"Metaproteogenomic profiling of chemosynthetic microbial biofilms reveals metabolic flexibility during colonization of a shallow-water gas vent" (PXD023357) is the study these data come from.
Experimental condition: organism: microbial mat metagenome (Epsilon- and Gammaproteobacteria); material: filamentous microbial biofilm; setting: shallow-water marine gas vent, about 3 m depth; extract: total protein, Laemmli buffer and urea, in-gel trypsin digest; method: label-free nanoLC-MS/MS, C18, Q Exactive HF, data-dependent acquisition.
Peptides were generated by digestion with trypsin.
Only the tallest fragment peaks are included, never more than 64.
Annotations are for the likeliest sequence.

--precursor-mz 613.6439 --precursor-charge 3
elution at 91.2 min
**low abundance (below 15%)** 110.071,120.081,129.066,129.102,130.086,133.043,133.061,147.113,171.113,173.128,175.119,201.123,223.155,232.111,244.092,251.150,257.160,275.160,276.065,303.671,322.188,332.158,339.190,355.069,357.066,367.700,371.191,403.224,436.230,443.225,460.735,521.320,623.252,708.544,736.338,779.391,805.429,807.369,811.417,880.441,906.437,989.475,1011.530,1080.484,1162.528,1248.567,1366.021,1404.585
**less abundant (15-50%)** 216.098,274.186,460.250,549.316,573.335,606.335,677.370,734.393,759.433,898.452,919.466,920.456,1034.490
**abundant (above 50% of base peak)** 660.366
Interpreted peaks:
y1: 175.119
y2: 274.186
y4: 460.250
y5: 573.335
y6: 660.366
y7: 759.433
y8: 919.466
y9: 1034.490
b2: 251.150
b3: 322.188
b4: 436.230
b5: 549.316
b5++: 275.160
b6: 606.335
b6++: 303.671
b7: 677.370
b7++: 339.190
b8: 734.393
b8++: 367.700
b9: 805.429
b10: 920.456
b10++: 460.735
b11: 1080.484
y2-NH3: 257.160
y4-NH3: 443.225
b12-NH3: 1162.528
b13-H2O: 1248.567
a2: 223.155
a5: 521.320
GA internal: 129.066
LG internal: 171.113
SI-CO internal: 173.128
SI internal: 201.123
GAD internal: 244.092
DC[Carbamidomethyl] internal: 276.065
immonium H: 110.071
immonium C(cam): 133.043
Candidate peptides:
1. HLANLGAGADC[Carbamidomethyl]VSIGEVR [secure, 99%]
PTMs: carbamidomethylation on C11
Chemical formula: C76H127N25O26S
Monoisotopic mass: 1837.9105 Da
Mass error: -0.3 ppm
Intensity explained: 77%
Bond coverage: 15 of 17
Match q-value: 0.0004
Residues whose order the peaks leave open: H1-L2, G15-E16